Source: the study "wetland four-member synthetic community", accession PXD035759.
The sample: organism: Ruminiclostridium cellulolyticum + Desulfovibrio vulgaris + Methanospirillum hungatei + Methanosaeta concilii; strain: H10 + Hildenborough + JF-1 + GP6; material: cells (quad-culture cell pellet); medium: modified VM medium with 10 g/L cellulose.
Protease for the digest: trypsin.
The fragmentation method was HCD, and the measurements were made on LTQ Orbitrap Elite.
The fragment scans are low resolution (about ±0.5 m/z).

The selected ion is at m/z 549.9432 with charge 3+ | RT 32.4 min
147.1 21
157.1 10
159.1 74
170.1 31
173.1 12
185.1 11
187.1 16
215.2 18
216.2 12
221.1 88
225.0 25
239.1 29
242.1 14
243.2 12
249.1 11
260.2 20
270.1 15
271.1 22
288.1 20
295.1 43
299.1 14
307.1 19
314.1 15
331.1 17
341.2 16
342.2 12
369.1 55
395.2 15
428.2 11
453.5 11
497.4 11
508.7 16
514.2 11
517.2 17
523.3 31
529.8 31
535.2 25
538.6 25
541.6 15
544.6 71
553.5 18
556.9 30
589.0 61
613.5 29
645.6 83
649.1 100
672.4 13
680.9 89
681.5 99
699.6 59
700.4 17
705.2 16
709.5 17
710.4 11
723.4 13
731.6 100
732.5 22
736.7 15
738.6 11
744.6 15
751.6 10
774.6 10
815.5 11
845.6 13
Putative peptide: WTALAVRPDQDTM[Oxidation]K
Certainty: firm, 99%
Modified residues: oxidation on M13; Elemental formula: C71H114N20O23S; Monoisotopic mass: 1646.8086 Da; Share of listed intensity explained: 30%; Cleavages seen: 7 of 13; Organism: Ruminiclostridium cellulolyticum
Peak assignments: 147.1: y1; 159.1: imm W; 260.2: a2; 270.1: b2-H2O; 288.1: b2; 341.2: b3-H2O; 395.2: y3; 553.5: y9 2+; 589.0: y10 2+; 645.6: y11 2+; 680.9: y12 2+; 731.6: y13 2+; 751.6: b13 2+